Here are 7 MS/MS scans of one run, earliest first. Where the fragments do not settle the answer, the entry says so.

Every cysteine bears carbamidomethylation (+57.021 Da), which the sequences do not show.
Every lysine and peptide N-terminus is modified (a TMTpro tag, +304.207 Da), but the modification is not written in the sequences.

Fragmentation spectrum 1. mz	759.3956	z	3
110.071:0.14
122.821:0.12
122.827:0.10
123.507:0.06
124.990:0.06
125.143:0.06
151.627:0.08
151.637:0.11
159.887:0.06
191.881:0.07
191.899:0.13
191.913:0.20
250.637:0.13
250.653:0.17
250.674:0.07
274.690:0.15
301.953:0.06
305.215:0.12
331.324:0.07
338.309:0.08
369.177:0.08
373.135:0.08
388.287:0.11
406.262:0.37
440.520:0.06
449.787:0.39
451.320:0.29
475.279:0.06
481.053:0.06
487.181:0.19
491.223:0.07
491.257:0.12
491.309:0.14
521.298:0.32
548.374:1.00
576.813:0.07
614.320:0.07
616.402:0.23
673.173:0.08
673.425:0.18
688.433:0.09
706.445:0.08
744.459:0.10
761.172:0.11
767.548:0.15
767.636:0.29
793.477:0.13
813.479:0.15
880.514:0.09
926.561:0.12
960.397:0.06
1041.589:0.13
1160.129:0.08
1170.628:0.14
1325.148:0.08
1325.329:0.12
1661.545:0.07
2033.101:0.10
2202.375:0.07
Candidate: TPLGAS(+79.97)LDEQSSGTPK
Posterior probability: 99%
Monoisotopic mass: 2275.1594 Da
Share of listed intensity explained: 42%
Bond coverage: 9 of 15
Protein: Protein ITPRID2 (Itprid2, Q922B9)
Species: Mus musculus
Peak annotations: y1 451.320, y2 548.374, y2^2+ 274.690, y4 706.445, y5 793.477, y6 880.514, b1 406.262, b3 616.402, b4 673.425, b5 744.459, y4-H2O 688.433, b6-H3PO4 813.479, b7-H3PO4 926.561, b8-H3PO4 1041.589, b9-H3PO4 1170.628, int. DEQ 373.135, whole tag 305.215

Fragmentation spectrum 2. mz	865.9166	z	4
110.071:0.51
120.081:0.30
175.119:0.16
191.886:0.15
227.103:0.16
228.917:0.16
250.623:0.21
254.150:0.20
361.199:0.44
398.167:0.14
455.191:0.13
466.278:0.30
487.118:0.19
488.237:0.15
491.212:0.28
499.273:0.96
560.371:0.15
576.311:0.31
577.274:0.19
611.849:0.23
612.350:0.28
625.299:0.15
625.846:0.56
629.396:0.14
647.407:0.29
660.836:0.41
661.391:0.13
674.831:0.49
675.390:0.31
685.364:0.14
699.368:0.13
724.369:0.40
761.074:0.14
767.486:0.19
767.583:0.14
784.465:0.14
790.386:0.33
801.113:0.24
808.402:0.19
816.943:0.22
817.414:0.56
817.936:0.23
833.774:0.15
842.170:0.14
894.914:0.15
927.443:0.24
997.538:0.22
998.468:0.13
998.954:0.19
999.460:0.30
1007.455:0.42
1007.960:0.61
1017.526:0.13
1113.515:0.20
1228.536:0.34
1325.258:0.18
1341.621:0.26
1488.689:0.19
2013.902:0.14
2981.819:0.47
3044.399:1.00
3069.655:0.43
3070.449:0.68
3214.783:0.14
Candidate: AALSHSGS(+79.97)PGVVPEGNGAFLDDAHNVSEWR
Posterior probability: 60%
Competing matches: AALSHS(+79.97)GSPGVVPEGNGAFLDDAHNVSEWR (40%)
Same sequence; the site is what is uncertain.
Protein: Vacuolar protein sorting 13D (Vps13d, B1ART2)
Species: Mus musculus
Peak annotations under the best match: y1 175.119, y2 361.199, y4 577.274, y6 790.386, y7 927.443, y9 1113.515, y10 1228.536, y11 1341.621, y12 1488.689, y18 2013.902, y18^2+ 1007.455, b3 560.371, b4 647.407, b5 784.465, b10^2+ 625.299, b11^2+ 674.831, b12^2+ 724.369, y18-NH3^2+ 998.954, b4-H2O 629.396, b8-H3PO4 997.538, b8-H3PO4^2+ 499.273, b10-H3PO4^2+ 576.311, b11-H3PO4^2+ 625.846, b15-H3PO4^2+ 816.943, int. PE 227.103, int. PGV 254.150, int. PEGN 398.167, int. PEGNG 455.191, int. FLDD 491.212, immonium H 110.071, immonium F 120.081, y18-NH3^2+ 13C 999.460, y18^2+ 13C 1007.960

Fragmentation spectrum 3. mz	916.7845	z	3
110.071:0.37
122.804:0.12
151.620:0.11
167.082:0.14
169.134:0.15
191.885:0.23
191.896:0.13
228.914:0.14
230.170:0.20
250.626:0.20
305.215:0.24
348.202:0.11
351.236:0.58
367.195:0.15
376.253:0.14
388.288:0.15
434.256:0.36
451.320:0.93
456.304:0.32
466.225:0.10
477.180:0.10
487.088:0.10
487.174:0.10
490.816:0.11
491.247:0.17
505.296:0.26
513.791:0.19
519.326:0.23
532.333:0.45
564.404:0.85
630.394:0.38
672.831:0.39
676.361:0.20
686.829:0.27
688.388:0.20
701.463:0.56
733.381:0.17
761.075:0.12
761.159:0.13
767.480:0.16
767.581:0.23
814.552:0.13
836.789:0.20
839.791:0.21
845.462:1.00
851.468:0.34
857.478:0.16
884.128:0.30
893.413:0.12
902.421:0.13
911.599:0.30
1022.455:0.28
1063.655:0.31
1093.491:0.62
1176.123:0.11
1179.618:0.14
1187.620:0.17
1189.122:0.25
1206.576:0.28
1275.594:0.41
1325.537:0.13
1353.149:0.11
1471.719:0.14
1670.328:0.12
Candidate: EAGNGCEAIS(+79.97)PVTS(+79.97)PLHLK
Posterior probability: 98%
Monoisotopic mass: 2747.3252 Da
Share of listed intensity explained: 48%
Bond coverage: 14 of 18
Protein: Protocadherin-19 (Pcdh19, Q80TF3)
Species: Mus musculus
Peak annotations: y1 451.320, y2 564.404, y3 701.463, y3^2+ 351.236, y4 814.552, y5 911.599, y5^2+ 456.304, y9^2+ 688.388, b1 434.256, b2 505.296, b4 676.361, b5 733.381, b6 893.413, b7 1022.455, b8 1093.491, b9 1206.576, y6-H3PO4^2+ 490.816, b10-H3PO4 1275.594, b12-H3PO4 1471.719, parent-H3PO4^3+ 884.128, int. PLH 348.202, immonium H 110.071, whole tag 305.215

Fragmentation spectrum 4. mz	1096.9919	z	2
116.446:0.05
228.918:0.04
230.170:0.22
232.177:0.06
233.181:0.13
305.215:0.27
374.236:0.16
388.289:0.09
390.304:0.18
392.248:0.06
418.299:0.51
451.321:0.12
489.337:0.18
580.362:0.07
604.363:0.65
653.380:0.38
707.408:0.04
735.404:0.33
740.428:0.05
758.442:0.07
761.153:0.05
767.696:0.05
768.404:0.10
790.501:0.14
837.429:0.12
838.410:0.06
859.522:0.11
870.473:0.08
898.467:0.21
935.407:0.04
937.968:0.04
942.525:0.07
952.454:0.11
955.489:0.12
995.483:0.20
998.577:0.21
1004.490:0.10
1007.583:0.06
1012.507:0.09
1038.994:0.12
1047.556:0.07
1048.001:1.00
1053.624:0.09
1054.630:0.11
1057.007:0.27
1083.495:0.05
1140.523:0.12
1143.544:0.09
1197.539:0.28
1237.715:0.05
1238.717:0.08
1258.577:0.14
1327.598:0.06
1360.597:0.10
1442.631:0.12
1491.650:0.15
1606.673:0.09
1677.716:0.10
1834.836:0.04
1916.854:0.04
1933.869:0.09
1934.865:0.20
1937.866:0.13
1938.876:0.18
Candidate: LADMYGGMDS(+79.97)DKDS
Posterior probability: 99%
Monoisotopic mass: 2191.9664 Da
Share of listed intensity explained: 63%
Bond coverage: 11 of 13
Protein: Cadherin-6 (Cdh6, P97326)
Species: Mus musculus
Peak annotations: y3 653.380, y4 768.404, y5 935.407, b1 418.299, b2 489.337, b3 604.363, b4 735.404, b5 898.467, b6 955.489, b7 1012.507, b8 1143.544, b9 1258.577, y5-H3PO4 837.429, y6-H3PO4 952.454, y7-H3PO4 1083.495, y8-H3PO4 1140.523, y9-H3PO4 1197.539, y10-H3PO4 1360.597, y11-H3PO4 1491.650, y12-H3PO4 1606.673, y13-H3PO4 1677.716, b10-H3PO4 1327.598, b11-H3PO4 1442.631, b12-H3PO4^2+ 937.968, b13-H3PO4^2+ 995.483, a1 390.304, a4 707.408, a5 870.473, parent-H3PO4^2+ 1048.001, whole tag 305.215

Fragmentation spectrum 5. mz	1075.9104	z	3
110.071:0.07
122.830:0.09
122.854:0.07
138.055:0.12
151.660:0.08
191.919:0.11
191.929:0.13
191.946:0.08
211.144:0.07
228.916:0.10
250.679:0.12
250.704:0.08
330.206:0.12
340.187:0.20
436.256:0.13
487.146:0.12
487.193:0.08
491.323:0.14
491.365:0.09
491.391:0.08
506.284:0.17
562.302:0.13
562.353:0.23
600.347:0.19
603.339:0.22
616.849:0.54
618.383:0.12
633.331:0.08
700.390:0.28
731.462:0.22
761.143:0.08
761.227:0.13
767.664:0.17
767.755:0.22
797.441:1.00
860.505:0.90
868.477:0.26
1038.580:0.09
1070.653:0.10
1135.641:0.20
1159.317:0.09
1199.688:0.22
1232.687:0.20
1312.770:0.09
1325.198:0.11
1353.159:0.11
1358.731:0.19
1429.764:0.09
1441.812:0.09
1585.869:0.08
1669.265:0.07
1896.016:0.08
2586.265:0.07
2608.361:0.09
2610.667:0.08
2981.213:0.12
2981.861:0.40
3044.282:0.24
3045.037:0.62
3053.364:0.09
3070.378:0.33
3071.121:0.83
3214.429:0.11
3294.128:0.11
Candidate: ALELEPLELEGSLAGS(+79.97)PPGLAPPPPPHR
Posterior probability: 99%
Monoisotopic mass: 3224.6807 Da
Share of listed intensity explained: 47%
Bond coverage: 16 of 27
Protein: Proline-rich protein 7 (Prr7, Q3V0I2)
Species: Mus musculus
Peak annotations: y4 506.284, y5 603.339, y6 700.390, y7 797.441, y8 868.477, y10 1038.580, y11 1135.641, y12 1232.687, y12^2+ 616.849, b3 618.383, b4 731.462, b5 860.505, b7 1070.653, b8 1199.688, b9 1312.770, b10 1441.812, b12 1585.869, y14-H3PO4 1358.731, y15-H3PO4 1429.764, b16-H3PO4 1896.016, int. PL 211.144, int. LEP 340.187, int. PPGLA 436.256, immonium H 110.071

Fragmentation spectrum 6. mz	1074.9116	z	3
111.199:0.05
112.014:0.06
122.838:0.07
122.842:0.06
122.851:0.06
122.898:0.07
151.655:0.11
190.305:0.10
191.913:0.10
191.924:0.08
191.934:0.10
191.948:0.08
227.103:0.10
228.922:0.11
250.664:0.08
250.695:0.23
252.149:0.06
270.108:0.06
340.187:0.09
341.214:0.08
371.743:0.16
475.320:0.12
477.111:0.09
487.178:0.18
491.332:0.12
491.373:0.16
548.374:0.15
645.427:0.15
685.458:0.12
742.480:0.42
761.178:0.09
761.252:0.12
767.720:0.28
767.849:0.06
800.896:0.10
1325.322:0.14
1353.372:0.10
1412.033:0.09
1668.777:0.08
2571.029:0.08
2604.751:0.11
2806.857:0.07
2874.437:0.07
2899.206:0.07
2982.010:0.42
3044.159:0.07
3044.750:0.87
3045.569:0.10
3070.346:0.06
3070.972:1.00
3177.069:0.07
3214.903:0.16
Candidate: GIPLPTGDTS(+79.97)PEPELLPGDPLPPPK
Posterior probability: 35%
Competing matches: GIPLPT(+79.97)GDTSPEPELLPGDPLPPPK (15%); GIPLPTGDT(+79.97)SPEPELLPGDPLPPPK (10%)
Same sequence; the site is what is uncertain.
Peak annotations under the best match: y2 548.374, y3 645.427, y4 742.480, y4^2+ 371.743, b2 475.320, b4 685.458

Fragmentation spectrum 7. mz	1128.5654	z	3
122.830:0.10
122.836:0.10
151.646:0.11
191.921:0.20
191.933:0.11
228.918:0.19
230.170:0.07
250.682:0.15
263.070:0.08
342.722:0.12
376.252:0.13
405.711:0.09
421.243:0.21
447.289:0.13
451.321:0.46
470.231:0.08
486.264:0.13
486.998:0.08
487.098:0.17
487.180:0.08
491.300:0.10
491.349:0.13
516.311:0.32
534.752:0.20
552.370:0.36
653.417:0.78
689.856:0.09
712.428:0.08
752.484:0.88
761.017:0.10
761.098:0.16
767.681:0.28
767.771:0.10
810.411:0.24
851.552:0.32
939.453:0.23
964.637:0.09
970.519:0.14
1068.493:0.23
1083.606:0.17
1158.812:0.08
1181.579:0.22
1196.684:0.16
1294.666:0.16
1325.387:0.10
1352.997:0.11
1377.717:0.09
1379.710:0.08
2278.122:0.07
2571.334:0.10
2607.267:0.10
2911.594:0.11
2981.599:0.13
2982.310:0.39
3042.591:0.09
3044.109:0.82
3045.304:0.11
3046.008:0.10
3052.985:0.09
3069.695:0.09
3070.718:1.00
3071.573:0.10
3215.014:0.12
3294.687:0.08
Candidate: AAS(+79.97)PVEELLTMEDEGNSDM(+15.99)LVVTTK
Posterior probability: 65%
Competing matches: AAS(+79.97)PVEELLTM(+15.99)EDEGNSDMLVVTTK (25%)
Same sequence; the site is what is uncertain.
Protein: Tax1-binding protein 1 homolog (Tax1bp1, Q3UKC1)
Species: Mus musculus
Peak annotations under the best match: y1 451.321, y2 552.370, y3 653.417, y4 752.484, y5 851.552, y6 964.637, b1 376.252, b2 447.289, b5 810.411, b6 939.453, b7 1068.493, b8 1181.579, b9 1294.666, b3-H3PO4 516.311, b5-H3PO4 712.428, b7-H3PO4 970.519, b8-H3PO4 1083.606, b9-H3PO4 1196.684, int. DM(+15.99) 263.070

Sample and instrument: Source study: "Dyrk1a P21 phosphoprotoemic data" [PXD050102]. Source organism: Mus musculus. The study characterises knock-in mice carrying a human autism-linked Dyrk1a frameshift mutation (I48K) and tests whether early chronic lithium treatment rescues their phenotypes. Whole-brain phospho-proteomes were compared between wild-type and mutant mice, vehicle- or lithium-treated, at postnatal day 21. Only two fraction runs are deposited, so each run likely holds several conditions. Sample details: material: whole brain; time: postnatal day 21; extract: phosphopeptide immunoaffinity enrichment. Proteins were proteolysed with trypsin. Recorded with HCD fragmentation (instrument: Orbitrap Fusion).